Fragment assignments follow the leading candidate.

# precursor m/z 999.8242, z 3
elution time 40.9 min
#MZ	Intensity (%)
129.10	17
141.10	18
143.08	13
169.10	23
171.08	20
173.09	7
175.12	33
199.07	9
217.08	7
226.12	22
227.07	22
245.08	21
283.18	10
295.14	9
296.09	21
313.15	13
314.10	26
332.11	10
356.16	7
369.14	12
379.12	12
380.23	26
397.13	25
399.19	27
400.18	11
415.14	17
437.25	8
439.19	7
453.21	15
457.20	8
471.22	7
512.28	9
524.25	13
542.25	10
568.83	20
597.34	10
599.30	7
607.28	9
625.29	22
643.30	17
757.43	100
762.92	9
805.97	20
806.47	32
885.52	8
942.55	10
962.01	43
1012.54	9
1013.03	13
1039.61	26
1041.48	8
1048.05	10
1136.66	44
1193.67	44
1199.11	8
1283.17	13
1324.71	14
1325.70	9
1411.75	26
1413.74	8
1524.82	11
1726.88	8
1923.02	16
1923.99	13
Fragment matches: y1 = 175.12 | y7 = 757.43 | y8 = 885.52 | y9 = 942.55 | y10 = 1039.61 | y11 = 1136.66 | y11 2+ = 568.83 | y12 = 1193.67 | y12 2+ = 597.34 | y13 = 1324.71 | y14 = 1411.75 | y15 = 1524.82 | y15 2+ = 762.92 | y17 = 1726.88 | y19 = 1923.02 | y19 2+ = 962.01 | y20 2+ = 1012.54 | y21 2+ = 1048.05 | y25 2+ = 1199.11 | y27 2+ = 1283.17 | b2 = 245.08 | b3 = 332.11 | b2-H2O = 227.07 | b3-H2O = 314.10 | b4-H2O = 415.14 | a2 = 217.08 | int(PA-CO) = 141.10 | int(PA) = 169.10 | int(TA) = 173.09 | int(PAG) = 226.12 | int(PGK) = 283.18 | int(PAGS) = 313.15 | int(PPGK) = 380.23 | int(PVSD) = 399.19 | int(PAGSGT) = 471.22 | int(PVSDIS) = 599.30 | y20 2+ M+1 = 1013.03
Possible peptides:
* EDSTPAGSGTATPVSDISMGPPGKPASAQKR (near certain)
Mods: none | Formula: C124H205N37O47S | Calculated monoisotopic mass: 2996.4509 Da | Mass error: -0.1 ppm | Backbone bonds with an ion: 18 of 30 | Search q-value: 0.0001 | Neutral mass: 2996.451 Da | Cleavage: one end was not made by the enzyme | Order not shown by the fragments: E1-D2, P5-A6, G7-T10, P13-V14, S15-D16, P25-K30

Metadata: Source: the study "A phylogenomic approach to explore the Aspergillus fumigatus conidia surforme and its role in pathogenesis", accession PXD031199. The sample: material: conidial surface peptides (trypsin shaving); medium: potato dextrose agar. The digest was prepared with trypsin. The instrument was Q Exactive HF.